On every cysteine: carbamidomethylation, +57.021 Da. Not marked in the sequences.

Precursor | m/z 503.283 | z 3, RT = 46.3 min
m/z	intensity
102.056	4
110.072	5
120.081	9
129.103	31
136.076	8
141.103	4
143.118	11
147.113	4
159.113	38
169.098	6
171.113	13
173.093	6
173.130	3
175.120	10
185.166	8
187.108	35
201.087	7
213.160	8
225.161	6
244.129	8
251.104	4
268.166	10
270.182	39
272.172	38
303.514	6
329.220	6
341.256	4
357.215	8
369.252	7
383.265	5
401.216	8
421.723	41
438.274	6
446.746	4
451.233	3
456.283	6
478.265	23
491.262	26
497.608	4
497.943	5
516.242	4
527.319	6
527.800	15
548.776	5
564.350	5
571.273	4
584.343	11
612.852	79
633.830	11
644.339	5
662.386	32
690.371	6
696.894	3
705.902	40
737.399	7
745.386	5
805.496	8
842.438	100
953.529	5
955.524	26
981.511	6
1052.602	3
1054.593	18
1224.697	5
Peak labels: no ion series assigned
Assignment: unidentified
Measured neutral mass: 1506.827 Da

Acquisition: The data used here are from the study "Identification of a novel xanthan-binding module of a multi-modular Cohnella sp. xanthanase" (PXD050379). The sample was obtained from Cohnella sp. Recorded for this sample: strain: 56 VKM B-36720; genome: JAZDQE000000000; material: culture supernatant (secretome); extract: in-gel tryptic digest. Protease for the digest: trypsin. Instrument: Q Exactive HF, HCD.